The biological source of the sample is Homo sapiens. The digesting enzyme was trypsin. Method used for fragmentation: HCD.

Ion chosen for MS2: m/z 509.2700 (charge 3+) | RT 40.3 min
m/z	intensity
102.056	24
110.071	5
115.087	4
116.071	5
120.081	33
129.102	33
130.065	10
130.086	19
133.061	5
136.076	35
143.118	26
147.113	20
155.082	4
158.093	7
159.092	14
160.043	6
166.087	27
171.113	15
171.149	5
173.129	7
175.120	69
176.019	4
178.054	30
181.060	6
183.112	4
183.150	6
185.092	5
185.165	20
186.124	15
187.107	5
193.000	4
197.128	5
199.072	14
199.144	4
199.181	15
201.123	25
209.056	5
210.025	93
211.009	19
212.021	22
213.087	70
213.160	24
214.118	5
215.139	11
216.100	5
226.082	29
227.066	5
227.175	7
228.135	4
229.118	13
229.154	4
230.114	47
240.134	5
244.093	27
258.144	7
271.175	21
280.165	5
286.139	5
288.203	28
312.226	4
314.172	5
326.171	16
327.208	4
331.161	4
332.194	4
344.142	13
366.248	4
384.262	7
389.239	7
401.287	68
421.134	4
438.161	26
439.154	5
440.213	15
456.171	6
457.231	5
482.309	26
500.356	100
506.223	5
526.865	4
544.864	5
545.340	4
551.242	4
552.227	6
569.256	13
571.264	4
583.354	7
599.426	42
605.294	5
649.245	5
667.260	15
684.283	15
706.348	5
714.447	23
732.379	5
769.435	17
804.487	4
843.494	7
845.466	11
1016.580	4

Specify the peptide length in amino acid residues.
It has 13 residues.

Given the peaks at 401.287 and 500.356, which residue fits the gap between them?
The peaks are 99.069 apart, matching valine (V) with residue mass 99.068.

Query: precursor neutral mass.
From (m/z − 1.00728) × 3 we get 1524.788 Da.

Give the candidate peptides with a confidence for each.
{"ENPDLNEDVVLIR": "fairly confident"}

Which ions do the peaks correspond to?
500.36: y4
175.12: y1
401.29: y3
599.43: y5
226.08: b2-H2O
288.20: y2
244.09: b2
438.16: b4-H2O
102.06: a1
714.45: y6
271.18: y2-NH3
326.17: internal-PDL
684.28: internal-PDLNED
440.21: internal-NPDL
569.26: b5
344.14: internal-EDV
843.49: y7
158.09: y1-NH3
384.26: y3-NH3
552.23: b5-NH3
456.17: b4
227.07: b2-NH3
216.10: a2
314.17: internal-DVV
551.24: b5-H2O
312.23: internal-VVL

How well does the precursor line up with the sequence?
Using the theoretical m/z of 509.2667, one obtains an error of +6.4 ppm.

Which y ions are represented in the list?
y1, y2, y3, y4, y5, y6 and y7.